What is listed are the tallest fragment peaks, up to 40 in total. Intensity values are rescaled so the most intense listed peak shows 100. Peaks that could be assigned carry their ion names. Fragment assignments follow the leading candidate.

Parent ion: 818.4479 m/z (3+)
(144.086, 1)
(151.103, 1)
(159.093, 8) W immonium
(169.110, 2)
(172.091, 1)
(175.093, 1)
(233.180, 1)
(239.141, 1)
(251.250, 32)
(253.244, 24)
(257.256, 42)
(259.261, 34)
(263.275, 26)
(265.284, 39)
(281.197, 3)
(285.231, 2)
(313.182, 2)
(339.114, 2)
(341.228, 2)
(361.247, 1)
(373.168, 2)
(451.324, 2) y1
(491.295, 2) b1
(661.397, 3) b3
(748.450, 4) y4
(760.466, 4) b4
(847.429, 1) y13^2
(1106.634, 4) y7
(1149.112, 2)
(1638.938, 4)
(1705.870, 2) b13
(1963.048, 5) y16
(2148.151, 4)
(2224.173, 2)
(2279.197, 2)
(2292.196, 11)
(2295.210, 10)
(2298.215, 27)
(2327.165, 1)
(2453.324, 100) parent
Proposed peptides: {"[TMTpro]-WGLVC[Carbamidomethyl]AGLADMARPAEK[TMTpro]": 0.90}
Mods: a TMTpro tag on the N-terminus, carbamidomethylation on C5 and a TMTpro tag on K17
Theoretical neutral mass: 2452.3216 Da
Precursor error: +0.1 ppm
Matched intensity: 32%
Bonds covered: 6 of 16
Neutral mass: 2452.322 Da
Residues the ladder does not order: G2-L3, C5-D10, M11-R13, P14-E16

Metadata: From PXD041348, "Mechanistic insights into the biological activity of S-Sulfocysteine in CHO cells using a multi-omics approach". Derived from Cricetulus griseus. The peptides result from digestion with trypsin. Acquired on timsTOF Pro.